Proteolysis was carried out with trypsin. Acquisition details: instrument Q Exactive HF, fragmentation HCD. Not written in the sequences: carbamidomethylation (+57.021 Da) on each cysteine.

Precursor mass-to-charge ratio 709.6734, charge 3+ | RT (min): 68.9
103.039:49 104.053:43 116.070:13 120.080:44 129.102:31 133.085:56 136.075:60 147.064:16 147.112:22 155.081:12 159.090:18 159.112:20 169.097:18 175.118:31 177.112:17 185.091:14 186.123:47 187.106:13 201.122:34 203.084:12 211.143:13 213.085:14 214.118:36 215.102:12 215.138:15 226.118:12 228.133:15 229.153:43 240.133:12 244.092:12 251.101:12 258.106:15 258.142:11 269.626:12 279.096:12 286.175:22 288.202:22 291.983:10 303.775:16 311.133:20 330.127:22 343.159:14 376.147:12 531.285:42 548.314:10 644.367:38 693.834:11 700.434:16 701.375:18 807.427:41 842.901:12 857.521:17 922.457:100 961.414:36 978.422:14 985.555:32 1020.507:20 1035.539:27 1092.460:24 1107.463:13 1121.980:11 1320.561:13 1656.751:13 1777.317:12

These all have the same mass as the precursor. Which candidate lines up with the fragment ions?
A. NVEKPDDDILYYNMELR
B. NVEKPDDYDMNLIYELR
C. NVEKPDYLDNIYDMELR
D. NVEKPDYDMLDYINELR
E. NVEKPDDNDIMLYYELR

D
b and y ions that find a matching peak: 5 for A, 6 for B, 5 for C, 13 for D and 5 for E.

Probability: 99%
Annotated peaks:
922.457 → y(7)
136.075 → imm(Y)
186.123 → a(2)
104.053 → imm(M)
531.285 → y(4)
807.427 → y(6)
644.367 → y(5)
961.414 → b(8)
214.118 → b(2)
175.118 → y(1)
1035.539 → y(8)
1092.460 → b(9)
288.202 → y(2)
343.159 → b(3)
1320.561 → b(11)
1656.751 → y(13)
376.147 → internal PDY